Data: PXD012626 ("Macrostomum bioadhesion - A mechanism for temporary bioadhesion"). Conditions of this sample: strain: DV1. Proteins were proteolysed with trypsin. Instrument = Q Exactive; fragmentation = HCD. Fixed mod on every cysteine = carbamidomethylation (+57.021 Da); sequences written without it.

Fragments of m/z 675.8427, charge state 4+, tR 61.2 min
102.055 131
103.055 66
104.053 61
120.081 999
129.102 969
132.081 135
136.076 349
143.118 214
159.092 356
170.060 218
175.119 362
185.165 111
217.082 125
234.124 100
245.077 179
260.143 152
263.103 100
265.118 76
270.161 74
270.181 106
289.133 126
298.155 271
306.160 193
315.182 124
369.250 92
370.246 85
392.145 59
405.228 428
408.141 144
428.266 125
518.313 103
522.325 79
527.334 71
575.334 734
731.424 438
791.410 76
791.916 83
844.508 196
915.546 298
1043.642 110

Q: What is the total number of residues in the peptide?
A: Peptide length = 23 residues.

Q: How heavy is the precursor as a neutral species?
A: (m/z − 1.00728) × 4 = 2699.342 Da.

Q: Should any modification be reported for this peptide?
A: None.

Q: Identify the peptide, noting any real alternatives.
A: WKLVDSENFDEYMKALGVGLVMR (99%)

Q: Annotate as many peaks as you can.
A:
102.055  imm. E
104.053  imm. M
120.081  imm. F
136.076  imm. Y
159.092  imm. W
175.119  y1
217.082  internal SE
245.077  internal DE
260.143  internal MK
263.103  internal FD
270.181  internal LGV
289.133  y2-NH3
298.155  b2-NH3
306.160  y2
315.182  b2
369.250  internal VGLV
370.246  internal KALG
392.145  internal FDE
405.228  y3
408.141  internal DEY
428.266  b3
518.313  y4
522.325  y10++
527.334  b4
575.334  y5
731.424  y7
791.410  y14++
791.916  y14++ M+1
844.508  y8
915.546  y9
1043.642  y10

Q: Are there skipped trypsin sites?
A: 2 found, after K2 and K14.

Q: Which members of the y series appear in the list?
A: y1, y2, y3, y4, y5, y7, y8, y9, y10 and y14.